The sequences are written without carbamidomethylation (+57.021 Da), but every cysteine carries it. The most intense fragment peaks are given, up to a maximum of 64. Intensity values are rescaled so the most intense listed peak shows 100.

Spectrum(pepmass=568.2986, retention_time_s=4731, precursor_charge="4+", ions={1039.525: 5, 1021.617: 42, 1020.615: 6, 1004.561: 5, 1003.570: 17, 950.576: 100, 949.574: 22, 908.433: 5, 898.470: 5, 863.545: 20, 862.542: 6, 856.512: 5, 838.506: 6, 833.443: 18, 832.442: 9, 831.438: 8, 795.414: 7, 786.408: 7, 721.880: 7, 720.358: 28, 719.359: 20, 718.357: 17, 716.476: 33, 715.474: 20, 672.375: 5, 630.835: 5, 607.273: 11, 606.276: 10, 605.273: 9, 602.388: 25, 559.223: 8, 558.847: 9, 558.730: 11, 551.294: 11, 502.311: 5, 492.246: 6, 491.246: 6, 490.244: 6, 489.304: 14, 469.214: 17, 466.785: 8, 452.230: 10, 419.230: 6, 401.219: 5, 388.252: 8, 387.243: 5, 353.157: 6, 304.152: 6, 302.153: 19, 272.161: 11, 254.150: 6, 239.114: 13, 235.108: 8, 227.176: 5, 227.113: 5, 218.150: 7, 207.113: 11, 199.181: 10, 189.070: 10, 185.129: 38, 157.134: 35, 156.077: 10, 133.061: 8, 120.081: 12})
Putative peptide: THNVVPFGIHASISELVNQAH (fairly high, 90%)
PTMs: none | Calculated mass: 2269.1604 Da | Precursor error: +2.2 ppm | Backbone bonds with an ion: 9 of 20 | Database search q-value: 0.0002 | Protein's organism: Moorella thermoacetica | Precursor neutral mass: 2269.165 Da
Ions assigned: immonium F (120.081) | y1 (156.077) | y2 (227.113) | y4^2+ (235.108) | b2 (239.114) | b3 (353.157) | b4 (452.230) | y4 (469.214) | b5 (551.294) | b12^2+ (630.835) | b14-H2O^2+ (721.880) | b15-H2O^2+ (786.408) | b7 (795.414)

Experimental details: Sample origin: Moorella thermoacetica ATCC 39073. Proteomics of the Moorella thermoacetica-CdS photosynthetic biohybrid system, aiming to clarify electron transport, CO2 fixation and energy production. The digestion used trypsin. The instrument in this experiment was Orbitrap Fusion Lumos; ions were fragmented by HCD.